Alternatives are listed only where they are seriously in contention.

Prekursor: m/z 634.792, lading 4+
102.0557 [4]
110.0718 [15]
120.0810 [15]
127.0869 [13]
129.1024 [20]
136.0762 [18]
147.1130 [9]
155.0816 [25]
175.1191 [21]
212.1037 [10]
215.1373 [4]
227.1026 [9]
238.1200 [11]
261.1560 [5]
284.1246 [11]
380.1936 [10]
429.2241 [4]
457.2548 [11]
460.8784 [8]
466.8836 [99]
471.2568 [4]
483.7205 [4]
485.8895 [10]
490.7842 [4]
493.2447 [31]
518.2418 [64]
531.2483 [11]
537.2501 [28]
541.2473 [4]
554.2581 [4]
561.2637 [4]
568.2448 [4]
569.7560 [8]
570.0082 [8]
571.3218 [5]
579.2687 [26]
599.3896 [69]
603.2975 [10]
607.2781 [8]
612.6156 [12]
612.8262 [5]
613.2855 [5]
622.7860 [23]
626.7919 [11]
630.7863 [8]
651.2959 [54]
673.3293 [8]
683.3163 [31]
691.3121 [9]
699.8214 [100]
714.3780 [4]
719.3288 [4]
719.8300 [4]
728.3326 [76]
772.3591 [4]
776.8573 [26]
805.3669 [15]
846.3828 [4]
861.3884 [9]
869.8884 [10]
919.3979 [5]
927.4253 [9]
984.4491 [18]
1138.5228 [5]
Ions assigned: y1 at 175.1191 | y9²⁺ at 493.2447 | y11²⁺ at 579.2687 | y12²⁺ at 622.7860 | y13²⁺ at 651.2959 | y14²⁺ at 699.8214 | y14³⁺ at 466.8836 | y15²⁺ at 728.3326 | y15³⁺ at 485.8895 | y16²⁺ at 776.8573 | y16³⁺ at 518.2418 | y17²⁺ at 805.3669 | y17³⁺ at 537.2501 | y18²⁺ at 869.8884 | y19³⁺ at 612.6156 | b3 at 380.1936 | b5 at 554.2581 | b8 at 927.4253 | b9 at 984.4491 | b10²⁺ at 541.2473 | b11 at 1138.5228 | b11²⁺ at 569.7560 | y14-NH3²⁺ at 691.3121 | y15-H2O²⁺ at 719.3288 | y18-NH3²⁺ at 861.3884 | b6-H2O at 683.3163 | b9-H2O²⁺ at 483.7205 | a2 at 215.1373 | GP-CO internal at 127.0869 | GP internal at 155.0816 | GPG internal at 212.1037 | PE internal at 227.1026 | PEG internal at 284.1246 | immonium E at 102.0557 | immonium H at 110.0718 | immonium F at 120.0810 | y15-H2O²⁺+i at 719.8300
Top candidate: LEHSSFPEGPGPGSGDEANGPRGER
Assignment confidence: 99%
PTMs: none
Calculated mass: 2535.1375 Da
Matched intensity: 76%
From protein: Spectrin beta chain, non-erythrocytic 2 (SPTBN2, O15020)
Protein's organism: Homo sapiens
Observed mass: 2535.139 Da
Order taken from the database: L1-H3, G15-D16, E17-E24

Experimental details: The sample is from Homo sapiens. Recorded for this sample: method: Q Exactive, LC-MS/MS. Digested with trypsin. The experiment used HCD for fragmentation.